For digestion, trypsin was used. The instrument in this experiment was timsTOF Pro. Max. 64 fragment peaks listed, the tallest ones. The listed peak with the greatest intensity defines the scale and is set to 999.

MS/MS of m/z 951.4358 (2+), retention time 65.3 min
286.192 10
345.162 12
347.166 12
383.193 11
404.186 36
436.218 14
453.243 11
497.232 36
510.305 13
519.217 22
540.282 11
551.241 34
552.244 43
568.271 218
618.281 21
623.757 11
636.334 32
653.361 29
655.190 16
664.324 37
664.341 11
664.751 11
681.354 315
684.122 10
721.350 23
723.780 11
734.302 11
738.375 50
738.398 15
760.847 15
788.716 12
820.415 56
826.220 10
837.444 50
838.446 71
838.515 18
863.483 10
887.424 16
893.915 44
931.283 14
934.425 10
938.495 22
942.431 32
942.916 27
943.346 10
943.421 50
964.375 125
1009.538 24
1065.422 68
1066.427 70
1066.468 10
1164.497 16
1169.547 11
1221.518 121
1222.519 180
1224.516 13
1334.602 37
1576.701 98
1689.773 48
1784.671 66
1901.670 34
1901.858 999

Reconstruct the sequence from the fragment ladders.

The precursor ion (m/z 951.4358, charge 2+) has a neutral mass of 1900.857 Da.

The y ions, taken from the C-terminus, build up from water plus a proton (19.018):
y ion 347.166: +328.148 = a gap, left open
y ion 404.186: +57.020 = G
y ion 519.217: +115.031 = D
y ion 618.281: +99.064 = V
y ion 964.375: +346.094 = possibly C(+57.02) + W
y ion 1065.422: +101.047 = T
y ion 1164.497: +99.075 = V
y ion 1221.518: +57.021 = G
y ion 1334.602: +113.084 = L/I
y ion 1576.701: +242.099 = possibly N + Q
y ion 1689.773: +113.072 = L/I
What remains between the final y ion and the whole peptide (MH+)? 212.09 = possibly D + P

For the b series, read from the N-terminus and start from a proton (1.007):
b ion 383.193: +382.186 = a gap, left open
b ion 497.232: +114.039 = N
b ion 568.271: +71.039 = A
b ion 681.354: +113.083 = L/I
b ion 738.375: +57.021 = G
b ion 837.444: +99.069 = V
b ion 938.495: +101.051 = T
b ion 1009.538: +71.043 = A

Joining the ladders at b 383.193 and y 1576.701: 57.02 = G
Joining the ladders at b 1009.538 and y 618.281: 275.05 = possibly C(+57.02) + D

Together the steps give [212.09]LGNALGVTA[275.05]VDG[328.148], with each open stretch written as its mass. Each L may be isoleucine.

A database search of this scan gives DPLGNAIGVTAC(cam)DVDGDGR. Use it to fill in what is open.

The gap of 212.09 is DP, calculated 212.080.
The gap of 275.05 is C(cam)D, calculated 275.058.
The gap of 328.148 is DGR, calculated 328.150.
Calculated mass 1900.859 Da; observed 1900.857 Da.

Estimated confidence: 0.99
Ion assignments: y3 (347.166) | b4 (383.193) | y4 (404.186) | internal PLGNA (453.243) | b5 (497.232) | y5 (519.217) | b6-NH3 (551.241) | b6 (568.271) | y6 (618.281) | a7 (653.361) | b7-NH3 (664.324) | b7 (681.354) | b8-NH3 (721.350) | b8 (738.375) | b9-NH3 (820.415) | b9 (837.444) | y18++ (893.915) | b10 (938.495) | prec-H2O++ (942.431) | prec-NH3++ (942.916) | prec-NH3++ 13C (943.421) | y9 (964.375) | b11 (1009.538) | y10 (1065.422) | y10 13C (1066.427) | y11 (1164.497) | b12 (1169.547) | y12 (1221.518) | y12 13C (1222.519) | y13 (1334.602) | y16 (1576.701) | y17 (1689.773) | prec (1901.858)